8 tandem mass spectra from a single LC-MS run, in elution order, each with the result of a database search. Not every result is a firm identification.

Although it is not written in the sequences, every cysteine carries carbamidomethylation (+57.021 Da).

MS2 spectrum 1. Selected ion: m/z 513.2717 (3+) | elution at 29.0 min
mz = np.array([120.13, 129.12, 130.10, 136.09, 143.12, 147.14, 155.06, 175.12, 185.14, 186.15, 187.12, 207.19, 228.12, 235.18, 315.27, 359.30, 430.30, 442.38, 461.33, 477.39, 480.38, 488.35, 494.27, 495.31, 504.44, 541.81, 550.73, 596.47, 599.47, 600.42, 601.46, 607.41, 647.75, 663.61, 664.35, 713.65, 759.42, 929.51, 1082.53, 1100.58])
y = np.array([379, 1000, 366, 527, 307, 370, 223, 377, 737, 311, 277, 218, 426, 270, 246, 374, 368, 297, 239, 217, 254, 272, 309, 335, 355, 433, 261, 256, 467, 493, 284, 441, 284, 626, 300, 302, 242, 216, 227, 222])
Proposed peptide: LVKDFFDGKEPSR (prob. 99%)
Chemical formula: C70H108N18O21
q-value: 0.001
From protein: Uncharacterized protein (A0A913YB00)
Order not shown by the fragments: L1-V2, F5-K9, P11-S12
Peak identities: 175.12 = y1 +R; 359.30 = y3 +PS; 488.35 = y4 +E; 1082.53 = y9; 541.81 = y9++; 599.47 = y10++ +D; 663.61 = y11++ +K; 185.14 = a2; 120.13 = imm F

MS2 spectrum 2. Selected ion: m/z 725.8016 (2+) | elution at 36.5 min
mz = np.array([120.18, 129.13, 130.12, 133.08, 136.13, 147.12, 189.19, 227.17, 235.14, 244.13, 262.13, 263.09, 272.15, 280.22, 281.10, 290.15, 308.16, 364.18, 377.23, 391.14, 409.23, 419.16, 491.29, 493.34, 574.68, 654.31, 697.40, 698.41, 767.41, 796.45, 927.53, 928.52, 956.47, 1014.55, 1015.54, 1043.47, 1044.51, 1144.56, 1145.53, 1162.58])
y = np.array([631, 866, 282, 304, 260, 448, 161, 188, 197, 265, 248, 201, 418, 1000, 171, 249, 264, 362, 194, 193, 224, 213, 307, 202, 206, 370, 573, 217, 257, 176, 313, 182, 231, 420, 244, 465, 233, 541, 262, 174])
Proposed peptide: ECFSCLYNTEK (prob. 99%)
Chemical formula: C61H91N15O22S2
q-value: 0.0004
From protein: Deleted in malignant brain tumors 1 protein-like (A0A913WPJ0)
Order not shown by the fragments: E1-C2, T9-E10
Peak identities: 147.12 = y1 +K; 377.23 = y3 +TE; 491.29 = y4 +N; 654.31 = y5 +Y; 767.41 = y6 +L; 927.53 = y7 +C; 1014.55 = y8 +S; 290.15 = b2 +EC; 129.13 = y1-H2O; 1144.56 = y9-NH3; 272.15 = b2-H2O; 419.16 = b3-H2O; 262.13 = a2; 409.23 = a3; 120.18 = imm F; 136.13 = imm Y; 928.52 = y7 M+1; 1015.54 = y8 M+1; 1145.53 = y9-NH3 M+1

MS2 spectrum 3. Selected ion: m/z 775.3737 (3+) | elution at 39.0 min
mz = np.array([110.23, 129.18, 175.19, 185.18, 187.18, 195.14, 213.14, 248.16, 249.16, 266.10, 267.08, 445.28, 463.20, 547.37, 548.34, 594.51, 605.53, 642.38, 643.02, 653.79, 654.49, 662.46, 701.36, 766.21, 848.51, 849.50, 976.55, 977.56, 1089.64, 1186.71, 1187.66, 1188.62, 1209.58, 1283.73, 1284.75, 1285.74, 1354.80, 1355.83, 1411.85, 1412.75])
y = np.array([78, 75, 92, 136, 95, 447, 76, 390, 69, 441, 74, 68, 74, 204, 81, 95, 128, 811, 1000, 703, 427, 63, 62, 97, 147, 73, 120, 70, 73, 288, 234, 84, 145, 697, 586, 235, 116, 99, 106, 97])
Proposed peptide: VLDTETNVCVDNCKDSTLIK (prob. 60%)
Peak identities: 187.18 = y3++ +LIK; 213.14 = b2 +VL; 976.55 = b17++; 1089.64 = b19++ +LI; 129.18 = y1-H2O; 195.14 = b2-H2O; 185.18 = a2

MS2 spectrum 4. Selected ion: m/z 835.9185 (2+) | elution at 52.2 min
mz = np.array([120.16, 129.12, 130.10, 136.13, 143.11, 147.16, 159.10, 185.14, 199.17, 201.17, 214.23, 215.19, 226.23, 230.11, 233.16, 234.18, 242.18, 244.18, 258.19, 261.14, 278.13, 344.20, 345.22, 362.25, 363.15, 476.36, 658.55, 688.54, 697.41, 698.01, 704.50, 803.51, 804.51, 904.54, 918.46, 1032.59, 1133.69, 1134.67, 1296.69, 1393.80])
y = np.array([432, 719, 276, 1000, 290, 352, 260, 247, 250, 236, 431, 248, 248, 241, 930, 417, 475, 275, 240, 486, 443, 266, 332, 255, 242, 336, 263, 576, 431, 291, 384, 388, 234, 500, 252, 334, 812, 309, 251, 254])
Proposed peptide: YNPYTQTVEVIESK (prob. 99%)
Chemical formula: C75H115N17O26
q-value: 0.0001
From protein: phenylalanine 4-monooxygenase (A0A913YE33)
Order not shown by the fragments: Y1-N2, E9-V10, I11-S13
Peak identities: 147.16 = y1 +K; 476.36 = y4 +IES; 704.50 = y6 +EV; 803.51 = y7 +V; 904.54 = y8 +T; 1032.59 = y9 +Q; 1133.69 = y10 +T; 1296.69 = y11 +Y; 1393.80 = y12 +P; 697.41 = y12++; 278.13 = b2 +YN; 129.12 = y1-H2O; 345.22 = y3-H2O; 261.14 = b2-NH3; 804.51 = y7 M+1; 1134.67 = y10 M+1

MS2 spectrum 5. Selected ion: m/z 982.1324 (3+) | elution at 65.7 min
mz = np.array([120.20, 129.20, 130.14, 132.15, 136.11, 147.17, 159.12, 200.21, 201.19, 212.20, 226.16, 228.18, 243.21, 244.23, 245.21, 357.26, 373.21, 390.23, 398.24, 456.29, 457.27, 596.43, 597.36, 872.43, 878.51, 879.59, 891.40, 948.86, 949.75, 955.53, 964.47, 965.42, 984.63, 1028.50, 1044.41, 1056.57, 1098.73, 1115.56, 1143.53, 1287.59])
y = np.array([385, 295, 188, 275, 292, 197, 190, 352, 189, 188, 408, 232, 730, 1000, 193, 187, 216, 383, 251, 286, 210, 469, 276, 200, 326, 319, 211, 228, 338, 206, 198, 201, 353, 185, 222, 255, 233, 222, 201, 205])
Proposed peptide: NQFCGGSIIAPNWIVTASHCFQPDPK (prob. 90%)
Chemical formula: C131H194N36O38S2
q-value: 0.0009
From protein: Peptidase S1 domain-containing protein (A0A913XZH5)
Order not shown by the fragments: N1-Q2, C4-I9, P11-V15, T16-A17, C20-Q22, P23-D24
Peak identities: 147.17 = y1 +K; 244.23 = y2 +P; 456.29 = y4 +PD; 891.40 = y7 +CFQ; 1028.50 = y8 +H; 1115.56 = y9 +S; 1287.59 = y11 +TA; 948.86 = y16++; 984.63 = y17++ +A; 243.21 = b2 +NQ; 390.23 = b3 +F; 129.20 = y1-H2O; 373.21 = b3-NH3; 1098.73 = b20-H2O++; 226.16 = y2-H2O or b2-NH3; 120.20 = imm F; 159.12 = imm W

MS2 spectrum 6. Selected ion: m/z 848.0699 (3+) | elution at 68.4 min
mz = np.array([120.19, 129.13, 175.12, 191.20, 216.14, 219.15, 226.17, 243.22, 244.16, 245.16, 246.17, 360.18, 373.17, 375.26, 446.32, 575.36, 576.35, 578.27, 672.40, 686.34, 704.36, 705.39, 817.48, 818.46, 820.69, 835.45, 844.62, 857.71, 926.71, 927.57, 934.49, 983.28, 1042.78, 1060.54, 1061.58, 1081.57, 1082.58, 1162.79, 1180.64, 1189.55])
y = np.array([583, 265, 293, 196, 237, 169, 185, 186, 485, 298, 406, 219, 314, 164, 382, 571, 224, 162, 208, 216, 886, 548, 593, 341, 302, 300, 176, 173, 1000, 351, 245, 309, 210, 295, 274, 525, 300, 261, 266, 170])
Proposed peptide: FADEDIPDSPFKVFVTSEVEDR (prob. 90%)
Chemical formula: C114H168N26O40
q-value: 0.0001
From protein: Calponin-homology (CH) domain-containing protein (A0A913WYH0)
Order not shown by the fragments: F1-A2, D3-D5, P7-D8, S9-K12, T16-D21
Peak identities: 175.12 = y1 +R; 835.45 = y7; 934.49 = y8 +V; 1081.57 = y9 +F; 1180.64 = y10 +V; 820.69 = y14++; 926.71 = y16++ +PD; 983.28 = y17++ +I; 1162.79 = y20++ +DED; 219.15 = b2 +FA; 578.27 = b5 +DED; 191.20 = a2; 1189.55 = y21-NH3++ or y21-H2O++; 120.19 = imm F; 1082.58 = y9 M+1

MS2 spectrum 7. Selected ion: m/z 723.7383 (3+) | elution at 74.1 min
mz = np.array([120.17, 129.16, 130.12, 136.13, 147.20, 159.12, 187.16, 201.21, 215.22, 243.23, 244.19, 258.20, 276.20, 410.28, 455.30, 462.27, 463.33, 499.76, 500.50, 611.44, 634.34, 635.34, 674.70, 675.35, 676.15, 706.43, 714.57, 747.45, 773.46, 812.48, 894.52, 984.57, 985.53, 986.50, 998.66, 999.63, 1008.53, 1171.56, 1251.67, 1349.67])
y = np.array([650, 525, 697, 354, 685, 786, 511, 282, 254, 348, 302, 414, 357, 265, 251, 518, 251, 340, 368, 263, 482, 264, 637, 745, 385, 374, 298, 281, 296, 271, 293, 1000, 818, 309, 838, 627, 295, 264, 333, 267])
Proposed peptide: TALETISEINVPQVATELIK (prob. 90%)
Chemical formula: C96H165N23O33
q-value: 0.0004
From protein: Dual serine/threonine and tyrosine protein kinase (A0A913WNS7)
Order not shown by the fragments: T1-V11, P12-Q13, A15-E17
Peak identities: 147.20 = y1 +K; 187.16 = y3++ +LI; 674.70 = y6 +ATE; 773.46 = y7 +V; 998.66 = y9 +PQ; 1171.56 = b11; 129.16 = y1-H2O; 611.44 = b6-H2O; 258.20 = a3; 999.63 = y9 M+1

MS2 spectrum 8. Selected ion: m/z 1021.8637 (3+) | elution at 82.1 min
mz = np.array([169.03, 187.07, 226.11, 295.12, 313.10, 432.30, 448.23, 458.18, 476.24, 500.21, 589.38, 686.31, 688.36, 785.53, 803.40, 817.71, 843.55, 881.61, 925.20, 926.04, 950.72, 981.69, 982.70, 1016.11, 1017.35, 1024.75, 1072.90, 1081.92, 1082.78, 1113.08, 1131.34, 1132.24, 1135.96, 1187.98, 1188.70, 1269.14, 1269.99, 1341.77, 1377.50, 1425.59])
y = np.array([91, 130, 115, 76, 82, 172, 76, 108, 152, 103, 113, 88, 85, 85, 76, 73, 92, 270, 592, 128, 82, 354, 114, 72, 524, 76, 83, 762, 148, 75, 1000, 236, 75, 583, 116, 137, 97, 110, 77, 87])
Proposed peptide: DVPAGSYIVEAISPNYLFEPVRVDISGR (prob. 90%)
Chemical formula: C139H215N35O43
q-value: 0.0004
From protein: ER membrane protein complex subunit 7 beta-sandwich domain-containing protein (A0A913XF92)
Order not shown by the fragments: D1-V2, P3-S6, V9-E10, P14-E19, P20-D24, I25-R28
Peak identities: 432.30 = y4; 500.21 = y9++; 881.61 = y15++; 925.20 = y16++ +S; 981.69 = y17++ +I; 1017.35 = y18++ +A; 1131.34 = y20++ +VE; 1187.98 = y21++ +I; 1269.14 = y22++ +Y; 1425.59 = y26++; 950.72 = y26+++; 803.40 = b8; 295.12 = b3-NH3; 1024.75 = b19-H2O++; 187.07 = a2; 785.53 = b8-H2O or y7-NH3; 1081.92 = y19++ or b20++; 1016.11 = precursor-H2O+++

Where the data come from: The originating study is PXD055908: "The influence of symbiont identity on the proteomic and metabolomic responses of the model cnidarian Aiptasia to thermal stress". Species sampled: Exaiptasia diaphana. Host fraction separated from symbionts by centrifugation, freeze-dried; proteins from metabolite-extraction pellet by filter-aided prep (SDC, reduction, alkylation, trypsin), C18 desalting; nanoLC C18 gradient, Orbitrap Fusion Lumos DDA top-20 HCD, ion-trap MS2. Experimental condition: material: host tissue fraction (symbionts removed). The digestion used trypsin. The peptide ions were fragmented by HCD; the mass spectrometer was Orbitrap Fusion Lumos. The fragment scans are low resolution (about ±0.5 m/z).